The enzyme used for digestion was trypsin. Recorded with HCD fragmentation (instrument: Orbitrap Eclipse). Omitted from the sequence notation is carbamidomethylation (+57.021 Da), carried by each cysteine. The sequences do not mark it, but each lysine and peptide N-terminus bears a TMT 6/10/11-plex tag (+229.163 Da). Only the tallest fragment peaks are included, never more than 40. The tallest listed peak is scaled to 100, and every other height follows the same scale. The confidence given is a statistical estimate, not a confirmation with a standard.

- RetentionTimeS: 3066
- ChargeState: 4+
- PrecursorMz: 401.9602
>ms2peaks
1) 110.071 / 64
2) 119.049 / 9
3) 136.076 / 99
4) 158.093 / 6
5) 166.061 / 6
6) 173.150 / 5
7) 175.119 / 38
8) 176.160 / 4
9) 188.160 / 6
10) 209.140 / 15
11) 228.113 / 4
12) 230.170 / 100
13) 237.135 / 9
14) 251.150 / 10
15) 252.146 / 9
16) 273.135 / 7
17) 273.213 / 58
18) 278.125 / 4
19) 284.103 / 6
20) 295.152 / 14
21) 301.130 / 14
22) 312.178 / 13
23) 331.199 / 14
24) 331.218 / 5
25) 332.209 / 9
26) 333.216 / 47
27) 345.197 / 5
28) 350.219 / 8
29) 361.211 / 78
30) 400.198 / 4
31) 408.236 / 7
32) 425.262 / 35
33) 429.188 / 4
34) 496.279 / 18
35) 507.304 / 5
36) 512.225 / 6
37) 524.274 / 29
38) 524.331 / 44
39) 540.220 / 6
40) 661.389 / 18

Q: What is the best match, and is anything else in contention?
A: MYEGAYHVLHR (very strong, 99%)

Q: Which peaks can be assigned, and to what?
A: 175.119 is y1; 312.178 is y2; 425.262 is y3; 524.331 is y4; 661.389 is y5; 331.199 is y5^2; 361.211 is b1; 524.274 is b2; 158.093 is y1-17; 295.152 is y2-17; 408.236 is y3-17; 507.304 is y4-17; 333.216 is a1; 496.279 is a2; 209.140 is internal HV-28; 237.135 is internal HV; 251.150 is internal LH; 273.135 is internal YH-28; 301.130 is internal YH; 350.219 is internal HVL; 400.198 is internal YHV; 429.188 is internal GAYH; 110.071 is imm(H); 136.076 is imm(Y); 230.170 is tag ion

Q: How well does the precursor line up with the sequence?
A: Taking 401.9606 as the calculated m/z, the error equals -1.0 ppm.

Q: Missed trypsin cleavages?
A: Missed cleavages: none.

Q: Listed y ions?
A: y1, y2, y3, y4 and y5.